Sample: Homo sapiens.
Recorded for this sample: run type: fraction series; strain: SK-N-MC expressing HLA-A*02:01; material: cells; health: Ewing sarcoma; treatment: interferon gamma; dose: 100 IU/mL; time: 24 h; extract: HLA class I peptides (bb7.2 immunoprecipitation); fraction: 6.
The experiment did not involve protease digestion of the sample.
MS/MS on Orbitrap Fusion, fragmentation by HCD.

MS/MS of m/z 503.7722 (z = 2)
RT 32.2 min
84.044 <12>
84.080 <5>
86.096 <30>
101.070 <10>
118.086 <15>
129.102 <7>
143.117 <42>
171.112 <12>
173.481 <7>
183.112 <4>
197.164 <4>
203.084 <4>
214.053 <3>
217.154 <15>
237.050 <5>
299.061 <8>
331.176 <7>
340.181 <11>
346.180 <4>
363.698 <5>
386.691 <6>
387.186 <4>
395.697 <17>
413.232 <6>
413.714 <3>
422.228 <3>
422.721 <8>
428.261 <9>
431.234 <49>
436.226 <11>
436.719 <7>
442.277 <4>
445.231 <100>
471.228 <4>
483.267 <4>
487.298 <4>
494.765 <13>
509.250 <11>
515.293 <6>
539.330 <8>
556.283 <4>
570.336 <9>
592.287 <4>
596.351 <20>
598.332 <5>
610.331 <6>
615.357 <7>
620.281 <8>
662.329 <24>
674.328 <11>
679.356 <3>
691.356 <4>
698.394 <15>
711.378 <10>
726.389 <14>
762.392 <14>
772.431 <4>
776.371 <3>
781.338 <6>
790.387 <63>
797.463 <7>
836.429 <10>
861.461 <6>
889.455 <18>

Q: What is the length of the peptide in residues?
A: 9 amino acid residues.

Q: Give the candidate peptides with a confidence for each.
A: GLTRSM(+15.99)QVV, 99%

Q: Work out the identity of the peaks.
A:
y_1 +V	118.086
y_2 +V	217.154
y_7	836.429
b_2 +GL	171.112
b_4 +TR	428.261
b_5 +S	515.293
b_6 +M(+15.99)	662.329
b_7 +Q	790.387
b_7 2+	395.697
b_8 +V	889.455
b_8 2+	445.231
y_7-CH4SO	772.431
b_6-CH4SO	598.332
b_7-CH4SO	726.389
b_7-H2O 2+	386.691
b_7-NH3 2+	387.186
b_8-H2O 2+	436.226
b_8-NH3 2+	436.719
a_2	143.117
a_5	487.298
a_7	762.392
a_8	861.461
precursor-H2O 2+	494.765
imm Q-NH3	84.044
imm L/I	86.096
imm Q	101.070

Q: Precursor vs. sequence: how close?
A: Theoretical m/z 503.7711; mass error +2.1 ppm.

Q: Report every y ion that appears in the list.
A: y1, y2 and y7.

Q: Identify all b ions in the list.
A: b2, b4, b5, b6, b7 and b8.

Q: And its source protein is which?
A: Guanine nucleotide-binding protein-like 3 (GNL3, Q9BVP2), residues 287 to 295.